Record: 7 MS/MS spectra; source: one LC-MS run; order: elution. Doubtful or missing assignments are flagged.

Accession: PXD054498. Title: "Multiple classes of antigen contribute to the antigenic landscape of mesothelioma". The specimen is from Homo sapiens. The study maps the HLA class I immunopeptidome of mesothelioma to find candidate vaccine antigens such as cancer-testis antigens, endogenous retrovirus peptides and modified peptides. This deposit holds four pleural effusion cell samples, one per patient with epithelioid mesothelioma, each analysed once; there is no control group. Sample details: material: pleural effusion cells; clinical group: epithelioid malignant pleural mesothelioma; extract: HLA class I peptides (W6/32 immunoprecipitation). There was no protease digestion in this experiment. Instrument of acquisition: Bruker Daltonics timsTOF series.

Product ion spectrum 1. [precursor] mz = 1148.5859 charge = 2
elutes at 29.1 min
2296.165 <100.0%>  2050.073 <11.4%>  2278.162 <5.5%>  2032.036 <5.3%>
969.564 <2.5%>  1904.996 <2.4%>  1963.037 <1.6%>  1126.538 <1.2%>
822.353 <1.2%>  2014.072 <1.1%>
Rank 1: PVTVTRTTITTTTTSSSGLGSPM
Match probability: 60%
Precursor neutral mass: 2295.157 Da
Annotation:
2296.165 <100.0%>[prec]  2050.073 <11.4%>[b21]  2278.162 <5.5%>[unknown]  2032.036 <5.3%>[b21-H2O]
969.564 <2.5%>[b9]  1904.996 <2.4%>[unknown]  1963.037 <1.6%>[b20]  1126.538 <1.2%>[unknown]
822.353 <1.2%>[y9]  2014.072 <1.1%>[unknown]

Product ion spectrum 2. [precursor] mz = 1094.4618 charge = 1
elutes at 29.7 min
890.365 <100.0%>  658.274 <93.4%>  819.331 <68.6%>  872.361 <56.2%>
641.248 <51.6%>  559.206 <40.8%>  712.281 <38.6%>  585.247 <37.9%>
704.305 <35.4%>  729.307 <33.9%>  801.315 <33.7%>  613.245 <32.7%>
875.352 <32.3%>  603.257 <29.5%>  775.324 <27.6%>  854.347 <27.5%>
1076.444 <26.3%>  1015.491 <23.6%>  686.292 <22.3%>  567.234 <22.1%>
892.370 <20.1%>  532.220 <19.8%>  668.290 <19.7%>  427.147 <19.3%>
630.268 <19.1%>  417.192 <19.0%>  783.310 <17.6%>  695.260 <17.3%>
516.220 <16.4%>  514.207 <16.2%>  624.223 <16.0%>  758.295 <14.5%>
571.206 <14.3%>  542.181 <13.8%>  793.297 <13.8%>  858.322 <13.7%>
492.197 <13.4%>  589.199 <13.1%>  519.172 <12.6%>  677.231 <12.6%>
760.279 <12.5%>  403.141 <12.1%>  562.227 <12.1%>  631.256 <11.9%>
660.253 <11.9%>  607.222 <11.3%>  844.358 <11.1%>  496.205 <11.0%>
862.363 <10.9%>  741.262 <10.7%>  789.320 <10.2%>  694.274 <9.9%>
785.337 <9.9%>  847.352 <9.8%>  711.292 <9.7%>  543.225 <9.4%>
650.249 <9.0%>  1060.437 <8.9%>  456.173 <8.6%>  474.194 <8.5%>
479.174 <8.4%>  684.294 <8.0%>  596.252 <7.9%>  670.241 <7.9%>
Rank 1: STLDDATDAW
Match probability: 99%
Modified residues: none
Precursor error: -1.7 ppm
Backbone bonds with an ion: 7 of 9
Precursor neutral mass: 1093.455 Da
Annotation:
890.365 <100.0%>[b9]  658.274 <93.4%>[unknown]  819.331 <68.6%>[b8]  872.361 <56.2%>[b9-H2O]
641.248 <51.6%>[unknown]  559.206 <40.8%>[unknown]  712.281 <38.6%>[unknown]  585.247 <37.9%>[b6-H2O]
704.305 <35.4%>[b7]  729.307 <33.9%>[unknown]  801.315 <33.7%>[b8-H2O]  613.245 <32.7%>[unknown]
875.352 <32.3%>[unknown]  603.257 <29.5%>[b6]  775.324 <27.6%>[unknown]  854.347 <27.5%>[unknown]
1076.444 <26.3%>[prec-H2O]  1015.491 <23.6%>[unknown]  686.292 <22.3%>[b7-H2O]  567.234 <22.1%>[unknown]
892.370 <20.1%>[unknown]  532.220 <19.8%>[b5]  668.290 <19.7%>[unknown]  427.147 <19.3%>[unknown]
630.268 <19.1%>[unknown]  417.192 <19.0%>[b4]  783.310 <17.6%>[unknown]  695.260 <17.3%>[unknown]
516.220 <16.4%>[unknown]  514.207 <16.2%>[b5-H2O]  624.223 <16.0%>[unknown]  758.295 <14.5%>[unknown]
571.206 <14.3%>[unknown]  542.181 <13.8%>[unknown]  793.297 <13.8%>[y7]  858.322 <13.7%>[unknown]
492.197 <13.4%>[unknown]  589.199 <13.1%>[unknown]  519.172 <12.6%>[unknown]  677.231 <12.6%>[unknown]
760.279 <12.5%>[unknown]  403.141 <12.1%>[internal DDAT]  562.227 <12.1%>[unknown]  631.256 <11.9%>[unknown]
660.253 <11.9%>[y6-H2O]  607.222 <11.3%>[unknown]  844.358 <11.1%>[unknown]  496.205 <11.0%>[unknown]
862.363 <10.9%>[a9]  741.262 <10.7%>[unknown]  789.320 <10.2%>[unknown]  694.274 <9.9%>[unknown]
785.337 <9.9%>[unknown]  847.352 <9.8%>[unknown]  711.292 <9.7%>[unknown]  543.225 <9.4%>[unknown]
650.249 <9.0%>[unknown]  1060.437 <8.9%>[unknown]  456.173 <8.6%>[unknown]  474.194 <8.5%>[y4-H2O]
479.174 <8.4%>[unknown]  684.294 <8.0%>[unknown]  596.252 <7.9%>[unknown]  670.241 <7.9%>[unknown]

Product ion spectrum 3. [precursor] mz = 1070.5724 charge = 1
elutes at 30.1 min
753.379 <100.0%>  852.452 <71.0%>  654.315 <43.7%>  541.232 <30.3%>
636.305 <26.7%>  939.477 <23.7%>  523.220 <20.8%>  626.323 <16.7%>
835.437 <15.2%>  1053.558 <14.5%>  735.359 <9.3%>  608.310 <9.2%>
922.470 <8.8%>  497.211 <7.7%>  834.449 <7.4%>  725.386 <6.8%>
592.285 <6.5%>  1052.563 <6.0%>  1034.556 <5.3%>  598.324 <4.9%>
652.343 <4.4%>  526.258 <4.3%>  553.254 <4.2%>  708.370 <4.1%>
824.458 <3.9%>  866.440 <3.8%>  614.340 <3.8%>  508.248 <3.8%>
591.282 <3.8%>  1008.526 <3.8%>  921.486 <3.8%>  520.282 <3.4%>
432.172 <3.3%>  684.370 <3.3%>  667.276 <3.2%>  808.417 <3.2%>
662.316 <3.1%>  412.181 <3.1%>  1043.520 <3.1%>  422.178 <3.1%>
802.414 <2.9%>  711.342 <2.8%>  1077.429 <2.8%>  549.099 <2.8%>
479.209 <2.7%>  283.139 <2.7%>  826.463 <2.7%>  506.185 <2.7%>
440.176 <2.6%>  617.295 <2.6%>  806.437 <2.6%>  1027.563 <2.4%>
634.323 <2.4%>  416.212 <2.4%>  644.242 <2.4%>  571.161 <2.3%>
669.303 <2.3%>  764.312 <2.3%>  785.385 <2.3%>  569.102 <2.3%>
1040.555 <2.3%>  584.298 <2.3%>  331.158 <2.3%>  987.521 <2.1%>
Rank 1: THSNTIVVSL
Match probability: 99%
Modified residues: none
Precursor error: -10.9 ppm
Backbone bonds with an ion: 5 of 9
Precursor neutral mass: 1069.565 Da
Annotation:
753.379 <100.0%>[b7]  852.452 <71.0%>[b8]  654.315 <43.7%>[b6]  541.232 <30.3%>[b5]
636.305 <26.7%>[b6-H2O]  939.477 <23.7%>[b9]  523.220 <20.8%>[b5-H2O]  626.323 <16.7%>[a6]
835.437 <15.2%>[unknown]  1053.558 <14.5%>[prec-NH3]  735.359 <9.3%>[b7-H2O]  608.310 <9.2%>[unknown]
922.470 <8.8%>[unknown]  497.211 <7.7%>[unknown]  834.449 <7.4%>[b8-H2O]  725.386 <6.8%>[a7]
592.285 <6.5%>[unknown]  1052.563 <6.0%>[prec-H2O]  1034.556 <5.3%>[unknown]  598.324 <4.9%>[unknown]
652.343 <4.4%>[unknown]  526.258 <4.3%>[unknown]  553.254 <4.2%>[unknown]  708.370 <4.1%>[unknown]
824.458 <3.9%>[a8]  866.440 <3.8%>[unknown]  614.340 <3.8%>[unknown]  508.248 <3.8%>[unknown]
591.282 <3.8%>[unknown]  1008.526 <3.8%>[unknown]  921.486 <3.8%>[unknown]  520.282 <3.4%>[unknown]
432.172 <3.3%>[unknown]  684.370 <3.3%>[unknown]  667.276 <3.2%>[unknown]  808.417 <3.2%>[unknown]
662.316 <3.1%>[unknown]  412.181 <3.1%>[unknown]  1043.520 <3.1%>[unknown]  422.178 <3.1%>[unknown]
802.414 <2.9%>[unknown]  711.342 <2.8%>[unknown]  1077.429 <2.8%>[unknown]  549.099 <2.8%>[unknown]
479.209 <2.7%>[unknown]  283.139 <2.7%>[unknown]  826.463 <2.7%>[unknown]  506.185 <2.7%>[unknown]
440.176 <2.6%>[unknown]  617.295 <2.6%>[unknown]  806.437 <2.6%>[unknown]  1027.563 <2.4%>[unknown]
634.323 <2.4%>[unknown]  416.212 <2.4%>[internal SNTI]  644.242 <2.4%>[unknown]  571.161 <2.3%>[unknown]
669.303 <2.3%>[unknown]  764.312 <2.3%>[unknown]  785.385 <2.3%>[unknown]  569.102 <2.3%>[unknown]
1040.555 <2.3%>[unknown]  584.298 <2.3%>[unknown]  331.158 <2.3%>[unknown]  987.521 <2.1%>[unknown]

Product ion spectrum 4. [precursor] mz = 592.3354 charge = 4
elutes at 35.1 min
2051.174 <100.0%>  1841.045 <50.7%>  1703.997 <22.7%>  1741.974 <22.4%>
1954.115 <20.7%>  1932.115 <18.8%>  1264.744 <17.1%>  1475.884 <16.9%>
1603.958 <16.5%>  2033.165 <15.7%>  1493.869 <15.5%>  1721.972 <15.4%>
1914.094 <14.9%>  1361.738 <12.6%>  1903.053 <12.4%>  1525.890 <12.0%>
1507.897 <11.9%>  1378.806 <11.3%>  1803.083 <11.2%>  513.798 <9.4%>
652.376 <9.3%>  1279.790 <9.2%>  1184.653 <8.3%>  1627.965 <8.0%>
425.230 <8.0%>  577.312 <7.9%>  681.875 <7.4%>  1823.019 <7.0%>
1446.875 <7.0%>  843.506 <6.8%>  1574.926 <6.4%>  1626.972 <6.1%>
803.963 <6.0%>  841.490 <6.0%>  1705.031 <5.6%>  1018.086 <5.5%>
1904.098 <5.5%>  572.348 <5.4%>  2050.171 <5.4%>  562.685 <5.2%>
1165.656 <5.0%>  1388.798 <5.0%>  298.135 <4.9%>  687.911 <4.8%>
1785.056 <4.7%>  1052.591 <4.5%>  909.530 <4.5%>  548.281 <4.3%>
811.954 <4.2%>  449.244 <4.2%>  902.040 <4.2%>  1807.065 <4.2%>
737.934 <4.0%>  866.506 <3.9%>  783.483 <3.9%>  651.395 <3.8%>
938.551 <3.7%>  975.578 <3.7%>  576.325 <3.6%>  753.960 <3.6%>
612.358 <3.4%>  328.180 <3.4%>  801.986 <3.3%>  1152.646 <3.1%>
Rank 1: DSLPLVDTHSKRTLLIKTVET
Match probability: 90%
Modified residues: none
Precursor error: -3.9 ppm
Backbone bonds with an ion: 9 of 20
Precursor neutral mass: 2365.312 Da
Annotation:
2051.174 <100.0%>[y18]  1841.045 <50.7%>[y16]  1703.997 <22.7%>[unknown]  1741.974 <22.4%>[y15]
1954.115 <20.7%>[y17]  1932.115 <18.8%>[unknown]  1264.744 <17.1%>[unknown]  1475.884 <16.9%>[unknown]
1603.958 <16.5%>[unknown]  2033.165 <15.7%>[y18-H2O]  1493.869 <15.5%>[unknown]  1721.972 <15.4%>[unknown]
1914.094 <14.9%>[unknown]  1361.738 <12.6%>[unknown]  1903.053 <12.4%>[unknown]  1525.890 <12.0%>[y13]
1507.897 <11.9%>[y13-H2O]  1378.806 <11.3%>[unknown]  1803.083 <11.2%>[unknown]  513.798 <9.4%>[unknown]
652.376 <9.3%>[unknown]  1279.790 <9.2%>[unknown]  1184.653 <8.3%>[unknown]  1627.965 <8.0%>[y14 iso1]
425.230 <8.0%>[internal PLVD]  577.312 <7.9%>[y5]  681.875 <7.4%>[unknown]  1823.019 <7.0%>[y16-H2O]
1446.875 <7.0%>[unknown]  843.506 <6.8%>[unknown]  1574.926 <6.4%>[unknown]  1626.972 <6.1%>[y14]
803.963 <6.0%>[unknown]  841.490 <6.0%>[unknown]  1705.031 <5.6%>[unknown]  1018.086 <5.5%>[unknown]
1904.098 <5.5%>[unknown]  572.348 <5.4%>[unknown]  2050.171 <5.4%>[unknown]  562.685 <5.2%>[unknown]
1165.656 <5.0%>[unknown]  1388.798 <5.0%>[y12]  298.135 <4.9%>[b3-H2O]  687.911 <4.8%>[unknown]
1785.056 <4.7%>[unknown]  1052.591 <4.5%>[unknown]  909.530 <4.5%>[unknown]  548.281 <4.3%>[unknown]
811.954 <4.2%>[unknown]  449.244 <4.2%>[unknown]  902.040 <4.2%>[unknown]  1807.065 <4.2%>[unknown]
737.934 <4.0%>[unknown]  866.506 <3.9%>[unknown]  783.483 <3.9%>[unknown]  651.395 <3.8%>[y11²⁺]
938.551 <3.7%>[unknown]  975.578 <3.7%>[unknown]  576.325 <3.6%>[unknown]  753.960 <3.6%>[unknown]
612.358 <3.4%>[unknown]  328.180 <3.4%>[internal LVD]  801.986 <3.3%>[unknown]  1152.646 <3.1%>[unknown]

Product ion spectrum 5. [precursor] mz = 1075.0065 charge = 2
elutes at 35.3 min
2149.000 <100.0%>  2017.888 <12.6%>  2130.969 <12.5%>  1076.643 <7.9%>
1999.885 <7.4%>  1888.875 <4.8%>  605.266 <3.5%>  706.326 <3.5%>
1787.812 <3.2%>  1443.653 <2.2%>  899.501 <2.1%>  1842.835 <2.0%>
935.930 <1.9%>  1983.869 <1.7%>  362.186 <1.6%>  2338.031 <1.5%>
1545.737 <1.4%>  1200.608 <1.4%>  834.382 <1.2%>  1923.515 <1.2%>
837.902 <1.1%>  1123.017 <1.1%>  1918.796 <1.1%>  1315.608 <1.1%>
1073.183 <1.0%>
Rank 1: ITLTWQRDGEDQTQDTEL
Match probability: 90%
Modified residues: none
Precursor error: +0.6 ppm
Backbone bonds with an ion: 8 of 17
Precursor neutral mass: 2147.998 Da
Annotation:
2149.000 <100.0%>[prec]  2017.888 <12.6%>[b17]  2130.969 <12.5%>[unknown]  1076.643 <7.9%>[unknown]
1999.885 <7.4%>[b17-H2O]  1888.875 <4.8%>[b16]  605.266 <3.5%>[y5]  706.326 <3.5%>[y6]
1787.812 <3.2%>[b15]  1443.653 <2.2%>[b12]  899.501 <2.1%>[b7]  1842.835 <2.0%>[unknown]
935.930 <1.9%>[b16-H2O²⁺]  1983.869 <1.7%>[unknown]  362.186 <1.6%>[y3]  2338.031 <1.5%>[unknown]
1545.737 <1.4%>[unknown]  1200.608 <1.4%>[b10]  834.382 <1.2%>[y7]  1923.515 <1.2%>[unknown]
837.902 <1.1%>[unknown]  1123.017 <1.1%>[unknown]  1918.796 <1.1%>[unknown]  1315.608 <1.1%>[b11]
1073.183 <1.0%>[unknown]

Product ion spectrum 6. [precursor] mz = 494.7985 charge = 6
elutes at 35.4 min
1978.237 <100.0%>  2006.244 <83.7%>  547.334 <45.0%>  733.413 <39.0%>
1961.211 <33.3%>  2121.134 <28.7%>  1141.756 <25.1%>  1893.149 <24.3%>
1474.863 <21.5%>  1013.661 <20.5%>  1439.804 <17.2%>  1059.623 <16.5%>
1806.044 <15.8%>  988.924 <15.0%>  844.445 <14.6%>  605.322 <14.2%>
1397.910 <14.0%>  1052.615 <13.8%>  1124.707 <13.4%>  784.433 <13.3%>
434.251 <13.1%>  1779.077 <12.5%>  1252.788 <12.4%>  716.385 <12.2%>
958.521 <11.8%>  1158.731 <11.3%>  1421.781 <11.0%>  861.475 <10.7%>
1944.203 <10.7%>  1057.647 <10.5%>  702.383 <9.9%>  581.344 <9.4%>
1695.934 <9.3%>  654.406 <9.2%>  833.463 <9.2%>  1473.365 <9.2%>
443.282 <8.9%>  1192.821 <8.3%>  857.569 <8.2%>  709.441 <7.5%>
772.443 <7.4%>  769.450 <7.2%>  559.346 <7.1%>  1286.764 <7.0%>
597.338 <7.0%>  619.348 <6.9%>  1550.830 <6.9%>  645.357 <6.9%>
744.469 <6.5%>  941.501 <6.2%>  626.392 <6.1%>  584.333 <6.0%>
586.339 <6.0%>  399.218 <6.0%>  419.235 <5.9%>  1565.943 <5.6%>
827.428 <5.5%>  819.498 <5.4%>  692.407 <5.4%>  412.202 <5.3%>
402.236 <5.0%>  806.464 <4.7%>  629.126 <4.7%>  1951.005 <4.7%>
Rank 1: RIKRFLAKKQKQNRPIPQWIRMK
Match probability: 90%
Modified residues: none
Precursor error: -9.5 ppm
Backbone bonds with an ion: 10 of 22
Precursor neutral mass: 2962.747 Da
Annotation:
1978.237 <100.0%>[a16]  2006.244 <83.7%>[b16]  547.334 <45.0%>[y4]  733.413 <39.0%>[y5]
1961.211 <33.3%>[unknown]  2121.134 <28.7%>[unknown]  1141.756 <25.1%>[b9]  1893.149 <24.3%>[b15]
1474.863 <21.5%>[unknown]  1013.661 <20.5%>[b8]  1439.804 <17.2%>[unknown]  1059.623 <16.5%>[unknown]
1806.044 <15.8%>[unknown]  988.924 <15.0%>[unknown]  844.445 <14.6%>[y6-NH3]  605.322 <14.2%>[unknown]
1397.910 <14.0%>[b11]  1052.615 <13.8%>[unknown]  1124.707 <13.4%>[unknown]  784.433 <13.3%>[unknown]
434.251 <13.1%>[y3]  1779.077 <12.5%>[b14-NH3]  1252.788 <12.4%>[b10-NH3]  716.385 <12.2%>[y5-NH3]
958.521 <11.8%>[y7]  1158.731 <11.3%>[unknown]  1421.781 <11.0%>[y11-NH3]  861.475 <10.7%>[y6]
1944.203 <10.7%>[unknown]  1057.647 <10.5%>[unknown]  702.383 <9.9%>[unknown]  581.344 <9.4%>[unknown]
1695.934 <9.3%>[unknown]  654.406 <9.2%>[unknown]  833.463 <9.2%>[unknown]  1473.365 <9.2%>[unknown]
443.282 <8.9%>[b7²⁺]  1192.821 <8.3%>[unknown]  857.569 <8.2%>[unknown]  709.441 <7.5%>[unknown]
772.443 <7.4%>[unknown]  769.450 <7.2%>[unknown]  559.346 <7.1%>[unknown]  1286.764 <7.0%>[unknown]
597.338 <7.0%>[unknown]  619.348 <6.9%>[unknown]  1550.830 <6.9%>[unknown]  645.357 <6.9%>[unknown]
744.469 <6.5%>[unknown]  941.501 <6.2%>[y7-NH3]  626.392 <6.1%>[unknown]  584.333 <6.0%>[internal QWIR]
586.339 <6.0%>[unknown]  399.218 <6.0%>[unknown]  419.235 <5.9%>[unknown]  1565.943 <5.6%>[unknown]
827.428 <5.5%>[unknown]  819.498 <5.4%>[unknown]  692.407 <5.4%>[unknown]  412.202 <5.3%>[unknown]
402.236 <5.0%>[unknown]  806.464 <4.7%>[unknown]  629.126 <4.7%>[unknown]  1951.005 <4.7%>[unknown]

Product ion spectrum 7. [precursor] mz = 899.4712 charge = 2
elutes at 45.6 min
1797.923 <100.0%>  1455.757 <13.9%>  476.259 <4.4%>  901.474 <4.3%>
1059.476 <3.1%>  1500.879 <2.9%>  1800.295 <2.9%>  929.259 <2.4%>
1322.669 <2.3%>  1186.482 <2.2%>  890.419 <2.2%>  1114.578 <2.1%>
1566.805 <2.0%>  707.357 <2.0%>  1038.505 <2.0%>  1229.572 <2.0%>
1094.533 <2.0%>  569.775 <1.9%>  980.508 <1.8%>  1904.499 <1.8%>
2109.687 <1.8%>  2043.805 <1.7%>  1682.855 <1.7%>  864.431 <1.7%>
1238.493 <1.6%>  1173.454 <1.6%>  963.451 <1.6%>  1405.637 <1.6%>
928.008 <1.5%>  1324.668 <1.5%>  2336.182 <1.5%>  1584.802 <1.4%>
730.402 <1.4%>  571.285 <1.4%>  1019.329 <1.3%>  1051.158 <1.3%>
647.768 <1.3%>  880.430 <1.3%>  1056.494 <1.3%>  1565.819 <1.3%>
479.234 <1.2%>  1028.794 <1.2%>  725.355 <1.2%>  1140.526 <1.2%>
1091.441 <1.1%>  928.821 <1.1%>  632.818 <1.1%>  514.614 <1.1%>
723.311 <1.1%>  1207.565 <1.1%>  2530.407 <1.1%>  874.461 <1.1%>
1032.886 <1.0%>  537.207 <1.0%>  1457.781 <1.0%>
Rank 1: DVQPPGLKVWSDPFGR
Match probability: 90%
Modified residues: none
Precursor error: +3.8 ppm
Backbone bonds with an ion: 7 of 15
Precursor neutral mass: 1796.928 Da
Annotation:
1797.923 <100.0%>[prec]  1455.757 <13.9%>[y13]  476.259 <4.4%>[y4]  901.474 <4.3%>[unknown]
1059.476 <3.1%>[unknown]  1500.879 <2.9%>[unknown]  1800.295 <2.9%>[unknown]  929.259 <2.4%>[unknown]
1322.669 <2.3%>[b12]  1186.482 <2.2%>[unknown]  890.419 <2.2%>[unknown]  1114.578 <2.1%>[unknown]
1566.805 <2.0%>[b14]  707.357 <2.0%>[b7]  1038.505 <2.0%>[unknown]  1229.572 <2.0%>[unknown]
1094.533 <2.0%>[unknown]  569.775 <1.9%>[unknown]  980.508 <1.8%>[unknown]  1904.499 <1.8%>[unknown]
2109.687 <1.8%>[unknown]  2043.805 <1.7%>[unknown]  1682.855 <1.7%>[y15]  864.431 <1.7%>[y7]
1238.493 <1.6%>[unknown]  1173.454 <1.6%>[unknown]  963.451 <1.6%>[y8]  1405.637 <1.6%>[unknown]
928.008 <1.5%>[unknown]  1324.668 <1.5%>[unknown]  2336.182 <1.5%>[unknown]  1584.802 <1.4%>[unknown]
730.402 <1.4%>[unknown]  571.285 <1.4%>[unknown]  1019.329 <1.3%>[unknown]  1051.158 <1.3%>[unknown]
647.768 <1.3%>[unknown]  880.430 <1.3%>[unknown]  1056.494 <1.3%>[unknown]  1565.819 <1.3%>[y14-H2O]
479.234 <1.2%>[unknown]  1028.794 <1.2%>[unknown]  725.355 <1.2%>[unknown]  1140.526 <1.2%>[unknown]
1091.441 <1.1%>[unknown]  928.821 <1.1%>[unknown]  632.818 <1.1%>[unknown]  514.614 <1.1%>[unknown]
723.311 <1.1%>[unknown]  1207.565 <1.1%>[unknown]  2530.407 <1.1%>[unknown]  874.461 <1.1%>[unknown]
1032.886 <1.0%>[unknown]  537.207 <1.0%>[unknown]  1457.781 <1.0%>[unknown]